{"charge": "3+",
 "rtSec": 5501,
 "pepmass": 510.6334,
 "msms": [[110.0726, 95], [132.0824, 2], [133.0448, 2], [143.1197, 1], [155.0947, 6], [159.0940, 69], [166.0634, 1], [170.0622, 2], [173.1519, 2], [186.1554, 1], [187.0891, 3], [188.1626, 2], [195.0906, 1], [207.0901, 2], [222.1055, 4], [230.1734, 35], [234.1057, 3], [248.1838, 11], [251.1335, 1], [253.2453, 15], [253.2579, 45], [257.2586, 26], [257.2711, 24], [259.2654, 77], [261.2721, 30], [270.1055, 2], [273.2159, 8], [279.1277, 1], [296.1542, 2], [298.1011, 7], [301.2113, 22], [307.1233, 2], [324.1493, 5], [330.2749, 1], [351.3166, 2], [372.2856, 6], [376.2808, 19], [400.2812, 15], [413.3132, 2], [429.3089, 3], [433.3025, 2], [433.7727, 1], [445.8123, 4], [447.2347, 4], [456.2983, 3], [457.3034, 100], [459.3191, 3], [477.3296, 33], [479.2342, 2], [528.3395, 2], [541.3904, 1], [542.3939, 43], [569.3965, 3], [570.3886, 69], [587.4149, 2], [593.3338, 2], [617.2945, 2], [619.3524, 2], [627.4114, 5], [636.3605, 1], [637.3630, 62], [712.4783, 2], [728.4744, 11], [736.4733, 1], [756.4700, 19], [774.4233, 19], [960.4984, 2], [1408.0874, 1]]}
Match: [TMT6plex]-AVGIWHC[Carbamidomethyl]TK[TMT6plex], probability 0.90
Modified residues: a TMT 6/10/11-plex tag on the N-terminus, carbamidomethylation on C7 and a TMT 6/10/11-plex tag on K9 | Calculated monoisotopic mass: 1528.8590 Da | Error: +12.6 ppm | Share of listed intensity explained: 68% | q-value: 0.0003 | Protein: Large subunit ribosomal protein L37Ae (MGAL_10B028902, A0A8B6EP29) | Protein positions: 51-59 | Protein's organism: Mytilus galloprovincialis | Neutral mass: 1528.878 Da | Residues whose order the peaks leave open: none
Fragment ions:
110.0726  H immonium
133.0448  C(cam) immonium
159.0940  W immonium
230.1734  whole tag
270.1055  internal HC[Carbamidomethyl]-CO
273.2159  a1
296.1542  internal WH-CO
298.1011  internal HC[Carbamidomethyl]
301.2113  b1
324.1493  internal WH
372.2856  a2
376.2808  y1
400.2812  b2
429.3089  a3
457.3034  b3
459.3191  y2-H2O
477.3296  y2
542.3939  a4
570.3886  b4
619.3524  y3-H2O
637.3630  y3
728.4744  a5
756.4700  b5
774.4233  y4
960.4984  y5

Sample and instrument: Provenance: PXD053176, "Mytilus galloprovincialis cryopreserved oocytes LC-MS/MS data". Sampled organism(s): Mytilus galloprovincialis. Sample details: material: oocytes; multiplexed conditions: seawater control, DMSO 1.5 M, ethylene glycol 1.5 M, each cryoprotectant with flash freezing or monitored slow freezing; fraction: 8. Proteolysis: trypsin. Run on LTQ Orbitrap Elite.